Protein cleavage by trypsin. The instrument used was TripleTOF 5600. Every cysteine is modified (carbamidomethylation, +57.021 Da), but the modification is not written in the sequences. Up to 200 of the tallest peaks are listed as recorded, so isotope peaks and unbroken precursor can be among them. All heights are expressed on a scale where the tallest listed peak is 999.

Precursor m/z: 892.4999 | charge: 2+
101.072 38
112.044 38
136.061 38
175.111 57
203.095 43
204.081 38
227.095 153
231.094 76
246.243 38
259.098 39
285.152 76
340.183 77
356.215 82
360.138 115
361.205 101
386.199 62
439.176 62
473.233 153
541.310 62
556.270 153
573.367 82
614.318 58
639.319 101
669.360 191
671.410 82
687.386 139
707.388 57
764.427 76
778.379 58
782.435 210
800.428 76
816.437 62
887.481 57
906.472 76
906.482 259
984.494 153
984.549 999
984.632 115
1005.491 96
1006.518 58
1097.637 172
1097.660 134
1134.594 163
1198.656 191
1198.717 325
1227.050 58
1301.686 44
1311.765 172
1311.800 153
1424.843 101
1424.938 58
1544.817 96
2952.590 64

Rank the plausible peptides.
TEELLTLPANEVLWR, secure, 99%

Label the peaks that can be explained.
231.094 [b2], 360.138 [b3], 361.205 [y2], 473.233 [b4], 669.360 [b6-H2O], 782.435 [b7-H2O], 800.428 [b7], 816.437 [y6], 887.481 [y7], 984.549 [y8], 1097.637 [y9], 1198.656 [y10], 1311.765 [y11], 1424.843 [y12]

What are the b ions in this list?
b2, b3, b4 and b7.